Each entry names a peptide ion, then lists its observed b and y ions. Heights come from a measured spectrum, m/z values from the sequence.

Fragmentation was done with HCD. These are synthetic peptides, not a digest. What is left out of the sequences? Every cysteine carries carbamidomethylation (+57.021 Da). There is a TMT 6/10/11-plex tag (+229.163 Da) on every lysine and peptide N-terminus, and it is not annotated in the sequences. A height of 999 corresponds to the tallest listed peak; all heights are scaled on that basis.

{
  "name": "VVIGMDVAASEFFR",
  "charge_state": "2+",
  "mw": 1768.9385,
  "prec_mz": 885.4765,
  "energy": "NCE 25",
  "msms": [[175.119, 220, "y(1)"], [329.239, 999, "b(1)"], [428.307, 879, "b(2)"], [469.256, 240, "y(3)"], [541.391, 699, "b(3)"], [598.298, 50, "y(4)"], [598.413, 160, "b(4)"], [685.330, 60, "y(5)"], [729.453, 110, "b(5)"], [756.367, 80, "y(6)"], [827.405, 160, "y(7)"], [844.480, 609, "b(6)"], [926.473, 440, "y(8)"], [943.548, 120, "b(7)"], [1014.586, 70, "b(8)"], [1041.500, 90, "y(9)"], [1085.623, 80, "b(9)"], [1172.541, 50, "y(10)"], [1229.562, 290, "y(11)"], [1301.697, 80, "b(11)"], [1342.646, 170, "y(12)"], [1441.714, 160, "y(13)"]]
}

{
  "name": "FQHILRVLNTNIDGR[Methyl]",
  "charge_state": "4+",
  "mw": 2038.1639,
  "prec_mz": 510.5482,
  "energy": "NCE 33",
  "msms": [[189.135, 80, "y(1)"], [237.637, 50, "y(4)²⁺"], [246.156, 929, "y(2)"], [321.682, 549, "b(3)²⁺"], [342.213, 80, "b(6)³⁺"], [345.182, 10, "y(6)²⁺"], [361.183, 999, "y(3)"], [375.236, 30, "b(7)³⁺"], [377.239, 90, "b(1)"], [378.224, 150, "b(4)²⁺"], [412.931, 110, "b(8)³⁺"], [434.766, 20, "b(5)²⁺"], [450.945, 330, "b(9)³⁺"], [474.267, 529, "y(4)"], [484.628, 150, "b(10)³⁺"], [505.297, 619, "b(2)"], [512.299, 60, "y(13)³⁺"], [512.816, 90, "b(6)²⁺"], [522.642, 120, "b(11)³⁺"], [560.337, 20, "b(12)³⁺"], [562.351, 90, "b(7)²⁺"], [586.331, 30, "y(10)²⁺"], [588.310, 250, "y(5)"], [618.893, 230, "b(8)²⁺"], [642.356, 340, "b(3)"], [642.873, 490, "y(11)²⁺"], [675.914, 789, "b(9)²⁺"], [689.358, 60, "y(6)"], [699.415, 350, "y(12)²⁺"], [726.438, 340, "b(10)²⁺"], [767.944, 40, "y(13)²⁺"], [783.459, 529, "b(11)²⁺"], [803.401, 30, "y(7)"], [1015.553, 20, "y(9)"]]
}

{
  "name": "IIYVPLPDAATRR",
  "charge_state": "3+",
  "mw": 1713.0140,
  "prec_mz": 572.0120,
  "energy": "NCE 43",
  "msms": [[175.119, 320, "y(1)"], [252.156, 10, "y(4)²⁺"], [287.675, 210, "y(5)²⁺"], [331.220, 20, "y(2)"], [343.254, 420, "b(1)"], [345.188, 60, "y(6)²⁺"], [393.714, 120, "y(7)²⁺"], [432.268, 10, "y(3)"], [450.257, 10, "y(8)²⁺"], [456.338, 729, "b(2)"], [498.783, 20, "y(9)²⁺"], [503.305, 20, "y(4)"], [574.342, 80, "y(5)"], [619.402, 999, "b(3)"], [689.369, 20, "y(6)"], [718.470, 420, "b(4)"], [786.422, 70, "y(7)"], [996.559, 20, "y(9)"]]
}

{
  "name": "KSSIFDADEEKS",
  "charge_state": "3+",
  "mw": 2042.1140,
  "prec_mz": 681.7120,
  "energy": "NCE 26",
  "msms": [[381.250, 100, "b(3)²⁺"], [437.792, 200, "b(4)²⁺"], [463.308, 100, "y(2)"], [511.326, 200, "b(5)²⁺"], [568.839, 999, "b(6)²⁺"], [592.350, 100, "y(3)"], [604.358, 200, "b(7)²⁺"], [661.871, 599, "b(8)²⁺"], [721.393, 200, "y(4)"], [726.393, 100, "b(9)²⁺"], [790.914, 100, "b(10)²⁺"], [907.457, 300, "y(6)"]]
}

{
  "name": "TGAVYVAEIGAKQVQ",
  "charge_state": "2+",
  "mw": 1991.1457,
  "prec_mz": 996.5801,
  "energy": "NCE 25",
  "msms": [[147.076, 23, "y(1)"], [331.218, 114, "b(1)"], [374.203, 45, "y(3)"], [388.239, 34, "b(2)"], [459.276, 148, "b(3)"], [558.345, 340, "b(4)"], [721.408, 238, "b(5)"], [731.461, 79, "y(4)"], [802.498, 91, "y(5)"], [809.982, 307, "b(12)²⁺"], [820.477, 329, "b(6)"], [859.520, 431, "y(6)"], [874.011, 386, "b(13)²⁺"], [891.514, 193, "b(7)"], [923.546, 999, "b(14)²⁺"], [972.604, 193, "y(7)"], [1020.556, 227, "b(8)"], [1101.646, 125, "y(8)"], [1133.640, 261, "b(9)"], [1172.684, 284, "y(9)"], [1190.662, 57, "b(10)"], [1271.752, 159, "y(10)"], [1434.815, 170, "y(11)"], [1661.942, 45, "y(14)"]]
}

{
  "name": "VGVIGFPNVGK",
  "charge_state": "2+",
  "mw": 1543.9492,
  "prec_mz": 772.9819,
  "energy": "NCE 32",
  "msms": [[329.239, 330, "b(1)"], [372.234, 30, "y(5)²⁺"], [376.276, 120, "y(1)"], [386.260, 170, "b(2)"], [433.297, 290, "y(2)"], [485.328, 559, "b(3)"], [532.366, 80, "y(3)"], [598.413, 440, "b(4)"], [646.409, 40, "y(4)"], [655.434, 280, "b(5)"], [743.461, 999, "y(5)"], [802.502, 559, "b(6)"], [890.530, 140, "y(6)"], [947.551, 500, "y(7)"], [1013.598, 70, "b(8)"], [1060.635, 300, "y(8)"], [1112.667, 90, "b(9)"], [1159.704, 40, "y(9)"], [1169.688, 40, "b(10)"], [1216.725, 250, "y(10)"]]
}

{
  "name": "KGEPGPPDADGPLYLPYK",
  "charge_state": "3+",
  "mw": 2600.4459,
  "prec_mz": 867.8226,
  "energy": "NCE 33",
  "msms": [[318.700, 80, "y(3)²⁺"], [376.276, 130, "y(1)"], [387.250, 150, "b(3)²⁺"], [435.776, 20, "b(4)²⁺"], [464.287, 110, "b(5)²⁺"], [512.813, 100, "b(6)²⁺"], [513.315, 40, "y(6)²⁺"], [539.339, 60, "y(2)"], [561.340, 20, "b(7)²⁺"], [561.842, 20, "y(7)²⁺"], [587.428, 30, "b(1)"], [618.853, 360, "b(8)²⁺"], [636.392, 999, "y(3)"], [644.450, 10, "b(2)"], [654.372, 100, "b(9)²⁺"], [711.885, 460, "b(10)²⁺"], [740.396, 260, "b(11)²⁺"], [740.898, 170, "y(11)²⁺"], [749.476, 230, "y(4)"], [773.492, 180, "b(3)"], [788.922, 110, "b(12)²⁺"], [789.424, 80, "y(12)²⁺"], [837.951, 50, "y(13)²⁺"], [845.464, 320, "b(13)²⁺"], [912.539, 110, "y(5)"], [914.988, 30, "y(15)²⁺"], [926.996, 190, "b(14)²⁺"], [983.538, 90, "b(15)²⁺"], [1025.623, 20, "y(6)"], [1122.676, 20, "y(7)"], [1179.698, 60, "y(8)"], [1236.699, 10, "b(8)"], [1294.724, 10, "y(9)"], [1365.762, 20, "y(10)"], [1422.763, 20, "b(10)"], [1479.784, 20, "b(11)"], [1480.788, 20, "y(11)"]]
}

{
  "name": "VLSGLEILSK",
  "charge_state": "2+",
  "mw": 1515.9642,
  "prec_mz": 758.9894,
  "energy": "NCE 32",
  "msms": [[329.239, 999, "b(1)"], [376.276, 342, "y(1)"], [442.323, 685, "b(2)"], [463.308, 571, "y(2)"], [529.355, 371, "b(3)"], [576.392, 571, "y(3)"], [586.376, 228, "b(4)"], [689.476, 485, "y(4)"], [699.460, 342, "b(5)"], [818.518, 428, "y(5)"], [828.503, 628, "b(6)"], [931.603, 143, "y(6)"], [941.587, 485, "b(7)"], [988.624, 400, "y(7)"], [1054.671, 428, "b(8)"], [1075.656, 742, "y(8)"], [1141.703, 171, "b(9)"], [1188.740, 913, "y(9)"]]
}

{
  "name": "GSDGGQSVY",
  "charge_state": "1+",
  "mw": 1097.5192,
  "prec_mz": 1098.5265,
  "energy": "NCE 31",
  "msms": [[287.192, 60, "b(1)"], [374.224, 80, "b(2)"], [489.251, 999, "b(3)"], [546.272, 90, "b(4)"], [603.294, 170, "b(5)"], [731.352, 450, "b(6)"], [818.384, 589, "b(7)"], [917.453, 440, "b(8)"]]
}

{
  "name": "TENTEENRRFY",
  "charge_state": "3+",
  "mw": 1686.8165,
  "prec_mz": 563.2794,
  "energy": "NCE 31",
  "msms": [[182.081, 250, "y(1)"], [321.180, 40, "y(4)²⁺"], [331.218, 140, "b(1)"], [378.201, 999, "y(5)²⁺"], [442.722, 649, "y(6)²⁺"], [485.251, 140, "y(3)"], [507.244, 50, "y(7)²⁺"], [557.767, 40, "y(8)²⁺"], [574.303, 809, "b(3)"], [602.294, 130, "b(8)²⁺"], [614.789, 390, "y(9)²⁺"], [675.351, 539, "b(4)"], [679.310, 170, "y(10)²⁺"], [680.344, 50, "b(9)²⁺"], [755.395, 40, "y(5)"], [804.394, 569, "b(5)"], [933.436, 440, "b(6)"], [1047.479, 30, "b(7)"]]
}

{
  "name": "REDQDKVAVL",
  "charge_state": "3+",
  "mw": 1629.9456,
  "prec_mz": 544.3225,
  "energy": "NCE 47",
  "msms": [[132.102, 60, "y(1)"], [193.639, 90, "b(1)²⁺"], [231.170, 130, "y(2)"], [258.161, 100, "b(2)²⁺"], [315.674, 999, "b(3)²⁺"], [379.703, 70, "b(4)²⁺"], [386.271, 60, "b(1)"], [437.217, 839, "b(5)²⁺"], [515.314, 30, "b(2)"], [615.846, 110, "b(6)²⁺"], [623.348, 20, "y(9)²⁺"], [630.341, 190, "b(3)"], [665.380, 50, "b(7)²⁺"], [700.899, 20, "b(8)²⁺"], [758.534, 10, "y(5)"], [873.426, 190, "b(5)"]]
}

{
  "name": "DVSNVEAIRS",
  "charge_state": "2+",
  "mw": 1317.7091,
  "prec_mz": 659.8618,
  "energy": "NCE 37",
  "msms": [[262.151, 100, "y(2)"], [345.197, 589, "b(1)"], [375.235, 30, "y(3)"], [444.266, 180, "b(2)"], [446.272, 400, "y(4)"], [531.298, 180, "b(3)"], [575.315, 100, "y(5)"], [607.341, 200, "b(9)²⁺"], [645.341, 999, "b(4)"], [674.383, 110, "y(6)"], [744.409, 629, "b(5)"], [788.426, 200, "y(7)"], [873.452, 819, "b(6)"], [875.458, 340, "y(8)"], [944.489, 609, "b(7)"], [974.527, 849, "y(9)"], [1057.573, 140, "b(8)"]]
}